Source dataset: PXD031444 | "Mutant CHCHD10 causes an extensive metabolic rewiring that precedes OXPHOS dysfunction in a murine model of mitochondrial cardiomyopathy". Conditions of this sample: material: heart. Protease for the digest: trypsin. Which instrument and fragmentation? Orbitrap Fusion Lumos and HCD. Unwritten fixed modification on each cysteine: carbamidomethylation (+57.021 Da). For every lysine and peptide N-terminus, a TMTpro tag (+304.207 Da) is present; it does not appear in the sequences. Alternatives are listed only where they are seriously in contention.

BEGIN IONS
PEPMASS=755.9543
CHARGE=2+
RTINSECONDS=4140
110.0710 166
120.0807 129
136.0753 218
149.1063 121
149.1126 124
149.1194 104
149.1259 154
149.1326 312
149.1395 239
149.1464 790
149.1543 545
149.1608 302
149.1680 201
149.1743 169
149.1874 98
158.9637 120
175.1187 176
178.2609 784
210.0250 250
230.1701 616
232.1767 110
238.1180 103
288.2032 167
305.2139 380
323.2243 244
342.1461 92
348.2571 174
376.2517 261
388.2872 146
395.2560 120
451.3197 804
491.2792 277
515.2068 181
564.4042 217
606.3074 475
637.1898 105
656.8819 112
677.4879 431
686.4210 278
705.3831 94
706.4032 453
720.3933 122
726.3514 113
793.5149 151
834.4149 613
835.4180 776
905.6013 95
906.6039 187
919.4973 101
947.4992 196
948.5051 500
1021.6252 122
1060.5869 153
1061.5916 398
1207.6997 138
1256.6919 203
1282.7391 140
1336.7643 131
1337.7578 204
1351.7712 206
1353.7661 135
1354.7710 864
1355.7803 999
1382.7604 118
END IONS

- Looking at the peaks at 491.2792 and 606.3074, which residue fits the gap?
  A difference of 115.0282 is observed; it matches aspartate (D), residue mass 115.0269.

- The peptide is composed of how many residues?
  Its length is 8 residues.

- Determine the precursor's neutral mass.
  The expression (m/z − 1.00728) × 2 evaluates to 1509.894 Da.

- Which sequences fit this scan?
  ADDLDLLK
Conf.: confident, 98%

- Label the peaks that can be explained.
  451.3197: y1+
564.4042: y2+
677.4879: y3+
905.6013: y5+
376.2517: b1+
491.2792: b2+
606.3074: b3+
834.4149: b5+
947.4992: b6+
1060.5869: b7+
348.2571: a1+
305.2139: intact tag

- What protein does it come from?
  Scavenger receptor cysteine-rich type 1 protein M130 (Cd163, Q2VLH6), residues 1098 to 1105.

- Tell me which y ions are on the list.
  y1, y2, y3 and y5.